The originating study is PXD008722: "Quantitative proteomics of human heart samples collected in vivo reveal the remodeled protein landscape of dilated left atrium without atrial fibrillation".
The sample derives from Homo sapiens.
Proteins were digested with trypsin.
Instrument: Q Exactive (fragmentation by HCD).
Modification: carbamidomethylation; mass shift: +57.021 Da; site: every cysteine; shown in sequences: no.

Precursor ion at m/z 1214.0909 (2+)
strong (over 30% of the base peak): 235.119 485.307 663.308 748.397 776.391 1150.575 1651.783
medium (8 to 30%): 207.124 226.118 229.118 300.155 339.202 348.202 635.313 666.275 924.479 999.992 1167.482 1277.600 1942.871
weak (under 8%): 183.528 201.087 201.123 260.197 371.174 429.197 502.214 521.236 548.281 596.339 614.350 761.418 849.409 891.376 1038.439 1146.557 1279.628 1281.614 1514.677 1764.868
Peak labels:
- 260.20: y2 +IK
- 485.31: y4 +PQ
- 614.35: y5 +E
- 761.42: y6 +F
- 924.48: y7 +Y
- 1150.58: y9 +PE
- 1281.61: y10 +M
- 1651.78: y13 +PCL
- 1764.87: y14 +I
- 999.99: y16++ +PH
- 229.12: b2 +DI
- 300.16: b3 +A
- 429.20: b4 +E
- 663.31: b6 +PH
- 776.39: b7 +I
- 1146.56: b10 +PCL
- 1277.60: b11 +M
- 1942.87: b16
- 596.34: y5-H2O
- 201.12: a2
- 635.31: a6
- 748.40: a7
- 201.09: internal-AE
- 207.12: internal-PH-CO
- 226.12: internal-PQ
- 235.12: internal-PH
- 339.20: internal-PQI
- 348.20: internal-PHI
- 371.17: internal-IPC
- 502.21: internal-PCLM
- 666.28: internal-PEYFE
Possible peptides:
* DIAEPHIPCLMPEYFEPQIK (confidence 99%)
Elemental formula: C111H167N25O32S2 | Theoretical neutral mass: 2426.1650 Da | Matched intensity: 92% | Cleavages seen: 12 of 19 | Neutral mass: 2426.167 Da